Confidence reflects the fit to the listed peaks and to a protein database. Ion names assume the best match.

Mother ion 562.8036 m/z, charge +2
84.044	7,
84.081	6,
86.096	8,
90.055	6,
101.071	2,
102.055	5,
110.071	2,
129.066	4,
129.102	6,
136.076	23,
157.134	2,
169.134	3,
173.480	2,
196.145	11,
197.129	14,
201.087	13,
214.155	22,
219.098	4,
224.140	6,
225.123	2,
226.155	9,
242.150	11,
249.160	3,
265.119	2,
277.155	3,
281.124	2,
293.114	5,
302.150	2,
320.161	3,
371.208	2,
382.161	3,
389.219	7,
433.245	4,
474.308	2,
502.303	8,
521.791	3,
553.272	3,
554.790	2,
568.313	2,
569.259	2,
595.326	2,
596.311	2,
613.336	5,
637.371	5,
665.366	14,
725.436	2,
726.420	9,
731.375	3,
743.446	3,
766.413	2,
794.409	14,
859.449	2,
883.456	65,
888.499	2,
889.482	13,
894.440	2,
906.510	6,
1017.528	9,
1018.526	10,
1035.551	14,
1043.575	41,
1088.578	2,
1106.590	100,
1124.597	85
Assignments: 1124.60 is precursor; 883.46 is y7; 136.08 is imm. Y; 214.16 is a2; 794.41 is int(PKYLYE); 1035.55 is b8; 665.37 is int(PKYLY); 201.09 is y2-H2O; 889.48 is b7-NH3; 242.15 is b2; 1018.53 is b8-NH3; 726.42 is b6-NH3; 502.30 is int(LPKY); 86.10 is imm. L/I; 84.04 is imm. E-H2O; 389.22 is int(PKY); 906.51 is b7; 90.06 is y1; 84.08 is imm. K-NH3; 224.14 is b2-H2O; 102.06 is imm. E; 613.34 is b5-NH3; 219.10 is y2; 743.45 is b6; 382.16 is y3; 725.44 is b6-H2O; 888.50 is b7-H2O; 101.07 is a1; 568.31 is int(KYLY); 569.26 is int(YLYE); 225.12 is b2-NH3
Proposed sequence: QLPKYLYEA
Match confidence: 99%
Modified residues: none; Molecular formula: C54H81N11O15; Bond coverage: 4 of 8; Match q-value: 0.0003; Source protein: Probable ATP-dependent RNA helicase DHX40 (DHX40, Q8IX18); Taxon: Homo sapiens; Measured neutral mass: 1123.593 Da; Order taken from the database: Q1-L2, P3-L6

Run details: Sample from Homo sapiens. Sample details: run type: fraction series; strain: SK-N-MC expressing HLA-A*02:01; material: cells; health: Ewing sarcoma; treatment: untreated; extract: HLA class I peptides (bb7.2 immunoprecipitation); fraction: 1. The peptides under study were measured in the absence of a protease digestion step. The instrument in this experiment was Orbitrap Fusion.